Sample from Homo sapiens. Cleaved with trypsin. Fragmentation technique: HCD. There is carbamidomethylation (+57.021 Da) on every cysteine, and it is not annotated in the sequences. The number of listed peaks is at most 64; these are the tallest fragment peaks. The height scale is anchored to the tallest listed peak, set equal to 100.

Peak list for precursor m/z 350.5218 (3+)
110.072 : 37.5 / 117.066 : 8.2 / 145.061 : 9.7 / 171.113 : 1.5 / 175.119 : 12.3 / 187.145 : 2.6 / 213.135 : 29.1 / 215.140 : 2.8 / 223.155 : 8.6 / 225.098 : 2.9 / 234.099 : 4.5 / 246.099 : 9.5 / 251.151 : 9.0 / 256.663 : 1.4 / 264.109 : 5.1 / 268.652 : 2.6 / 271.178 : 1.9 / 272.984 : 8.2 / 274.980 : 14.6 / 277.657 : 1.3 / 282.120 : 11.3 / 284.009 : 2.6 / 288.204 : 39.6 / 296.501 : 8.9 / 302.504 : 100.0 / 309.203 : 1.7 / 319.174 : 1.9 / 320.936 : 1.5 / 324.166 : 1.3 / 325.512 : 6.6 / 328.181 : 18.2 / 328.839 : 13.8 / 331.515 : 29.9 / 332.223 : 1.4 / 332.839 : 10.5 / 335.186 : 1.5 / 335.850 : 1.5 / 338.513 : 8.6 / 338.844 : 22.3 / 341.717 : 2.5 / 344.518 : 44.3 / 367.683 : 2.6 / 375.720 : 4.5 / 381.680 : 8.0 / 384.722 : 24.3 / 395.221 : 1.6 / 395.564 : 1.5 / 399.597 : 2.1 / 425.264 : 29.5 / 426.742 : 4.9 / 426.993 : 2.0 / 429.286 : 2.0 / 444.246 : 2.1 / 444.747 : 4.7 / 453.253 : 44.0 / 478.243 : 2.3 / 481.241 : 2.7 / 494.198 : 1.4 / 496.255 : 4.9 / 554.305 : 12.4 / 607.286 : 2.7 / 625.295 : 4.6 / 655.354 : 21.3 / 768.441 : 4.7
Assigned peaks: 175.119 (y1 +R), 288.204 (y2 +L), 425.264 (y3 +H), 213.135 (y3^2), 554.305 (y4 +E), 277.657 (y4^2), 655.354 (y5 +T), 328.181 (y5^2), 768.441 (y6 +L), 384.722 (y6^2), 453.253 (y7^2 +H), 302.504 (y7^3), 331.515 (y8^3 +S), 145.061 (b2 +GS), 282.120 (b3 +H), 496.255 (b5 +LT), 625.295 (b6 +E), 381.680 (b7^2 +H), 271.178 (y2-NH3), 268.652 (y4-H2O^2), 319.174 (y5-H2O^2), 375.720 (y6-H2O^2), 444.246 (y7-H2O^2), 264.109 (b3-H2O), 478.243 (b5-H2O), 607.286 (b6-H2O), 117.066 (a2), 344.518 (p-H2O^3), 187.145 (int(LT-CO)), 215.140 (int(LT)), 223.155 (int(HL-CO)), 225.098 (int(SH)), 251.151 (int(HL)), 481.241 (int(HLTE)), 110.072 (H immonium)
Potential peptides:
1) GSHLTEHLR - near certain
Modifications: none | Monoisotopic mass: 1048.5414 Da | Precursor mass error: +2.1 ppm | Intensity explained: 79% | Precursor neutral mass: 1048.544 Da | Order not fixed by the main ion series: none